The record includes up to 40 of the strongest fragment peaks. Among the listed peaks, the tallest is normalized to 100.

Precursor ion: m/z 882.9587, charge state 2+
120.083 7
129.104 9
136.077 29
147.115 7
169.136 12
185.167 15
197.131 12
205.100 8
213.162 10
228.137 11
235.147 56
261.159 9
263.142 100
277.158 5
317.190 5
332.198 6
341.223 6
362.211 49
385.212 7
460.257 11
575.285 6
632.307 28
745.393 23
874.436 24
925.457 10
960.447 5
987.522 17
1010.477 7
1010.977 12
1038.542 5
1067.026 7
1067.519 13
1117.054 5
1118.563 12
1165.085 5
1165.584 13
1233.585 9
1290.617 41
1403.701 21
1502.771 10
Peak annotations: 129.104: y1-H2O+, 136.077: imm. Y, 147.115: y1+, 185.167: internal VL-CO, 213.162: internal VL, 235.147: a2+, 261.159: y2+, 263.142: b2+, 332.198: y3+, 362.211: b3+, 385.212: internal VLGD, 460.257: y4+, 575.285: y5+, 632.307: y6+, 745.393: y7+, 874.436: y8+, 987.522: y9+, 1118.563: y10+, 1233.585: y11+, 1290.617: y12+, 1403.701: y13+, 1502.771: y14+
Matches:
1. YVVLGDMLELGDQANK (near certain)
PTMs: none | Molecular formula: C77H125N19O26S | Precursor error: +15.0 ppm | Matched intensity: 77% | Cleavages seen: 14 of 15 | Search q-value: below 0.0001

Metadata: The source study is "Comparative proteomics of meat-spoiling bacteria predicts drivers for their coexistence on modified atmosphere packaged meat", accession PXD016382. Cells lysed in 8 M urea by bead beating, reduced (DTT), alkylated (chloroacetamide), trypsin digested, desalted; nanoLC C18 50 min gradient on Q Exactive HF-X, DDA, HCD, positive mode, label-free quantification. Sample details: material: bacterial cells; medium: meat simulation medium; time: exponential growth phase. The protease used was trypsin. Spectra were acquired by HCD fragmentation; the instrument was Q Exactive HF-X.